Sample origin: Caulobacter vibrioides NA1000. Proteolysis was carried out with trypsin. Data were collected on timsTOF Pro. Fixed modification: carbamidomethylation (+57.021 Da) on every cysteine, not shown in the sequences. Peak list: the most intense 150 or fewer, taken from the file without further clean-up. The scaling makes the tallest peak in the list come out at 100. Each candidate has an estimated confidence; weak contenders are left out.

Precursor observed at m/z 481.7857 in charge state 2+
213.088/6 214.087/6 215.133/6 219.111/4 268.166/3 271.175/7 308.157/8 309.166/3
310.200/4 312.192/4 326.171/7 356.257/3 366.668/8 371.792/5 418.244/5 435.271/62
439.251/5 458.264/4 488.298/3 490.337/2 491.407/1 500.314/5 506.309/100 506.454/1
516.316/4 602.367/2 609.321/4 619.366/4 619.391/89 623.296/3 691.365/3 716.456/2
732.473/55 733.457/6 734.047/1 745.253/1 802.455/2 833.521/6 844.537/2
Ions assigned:
m/z 435.27: y3
m/z 506.31: y4
m/z 619.39: y5
m/z 310.20: y5++
m/z 732.47: y6
m/z 833.52: y7
m/z 271.18: y2-NH3
m/z 418.24: y3-NH3
m/z 488.30: y4-H2O
m/z 602.37: y5-NH3
m/z 213.09: b2-H2O
m/z 326.17: b3-H2O
m/z 439.25: b4-H2O
m/z 219.11: AF internal
Assignment: ETLLAFLR - 99%
PTMs: none; Chemical formula: C45H75N11O12; Monoisotopic mass: 961.5597 Da; Explained intensity: 79%; Bonds covered: 5 of 7; Taxon: Caulobacter vibrioides